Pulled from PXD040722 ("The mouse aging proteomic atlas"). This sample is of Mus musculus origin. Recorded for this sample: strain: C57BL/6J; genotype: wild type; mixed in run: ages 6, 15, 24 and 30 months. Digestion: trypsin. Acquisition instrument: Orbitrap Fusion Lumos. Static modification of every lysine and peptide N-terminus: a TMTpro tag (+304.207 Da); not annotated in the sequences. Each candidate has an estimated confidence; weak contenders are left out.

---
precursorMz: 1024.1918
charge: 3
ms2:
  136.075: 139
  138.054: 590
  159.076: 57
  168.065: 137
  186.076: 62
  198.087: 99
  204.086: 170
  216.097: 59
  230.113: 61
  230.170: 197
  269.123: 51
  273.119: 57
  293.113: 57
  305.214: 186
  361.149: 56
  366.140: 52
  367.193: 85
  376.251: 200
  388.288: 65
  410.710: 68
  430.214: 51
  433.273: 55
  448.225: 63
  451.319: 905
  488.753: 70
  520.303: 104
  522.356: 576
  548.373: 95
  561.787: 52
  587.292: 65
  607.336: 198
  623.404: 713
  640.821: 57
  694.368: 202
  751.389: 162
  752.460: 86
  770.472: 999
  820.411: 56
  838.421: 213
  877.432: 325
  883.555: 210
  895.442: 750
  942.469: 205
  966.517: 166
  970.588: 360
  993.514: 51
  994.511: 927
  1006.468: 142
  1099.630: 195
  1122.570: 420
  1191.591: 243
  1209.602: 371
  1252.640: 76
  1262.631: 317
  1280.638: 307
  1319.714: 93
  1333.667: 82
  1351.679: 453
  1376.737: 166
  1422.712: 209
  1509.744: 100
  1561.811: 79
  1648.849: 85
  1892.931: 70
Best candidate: AGSSSGSGVQSAAASGQGGYESIFTAK [0.99]
Elemental formula: C118[13C]14H210N32[15N]4O47 | Calculated monoisotopic mass: 3069.5500 Da | Mass error: +1.2 ppm | Share of listed intensity explained: 82% | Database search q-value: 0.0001 | Protein's organism: Mus musculus | Precursor neutral mass: 3069.554 Da | Residues the ladder does not order: G16-Q17, G19-Y20
Peak assignments: 451.319 y1+ | 522.356 y2+ | 623.404 y3+ | 770.472 y4+ | 883.555 y5+ | 970.588 y6+ | 1099.630 y7+ | 1319.714 y9+ | 1376.737 y10+ | 1561.811 y12+ | 1648.849 y13+ | 376.251 b1+ | 433.273 b2+ | 520.303 b3+ | 607.336 b4+ | 694.368 b5+ | 751.389 b6+ | 838.421 b7+ | 895.442 b8+ | 994.511 b9+ | 1122.570 b10+ | 1209.602 b11+ | 1280.638 b12+ | 1351.679 b13+ | 1422.712 b14+ | 1509.744 b15+ | 752.460 y4-H2O+ | 820.411 b7-H2O+ | 877.432 b8-H2O+ | 1191.591 b11-H2O+ | 1262.631 b12-H2O+ | 1333.667 b13-H2O+ | 966.517 a9+ | 1252.640 a12+ | 159.076 internal SA | 198.087 internal QS-H2O | 216.097 internal QS | 230.113 internal SAA | 273.119 internal SGQ | 293.113 internal YE | 136.075 immonium Y | 305.214 tag ion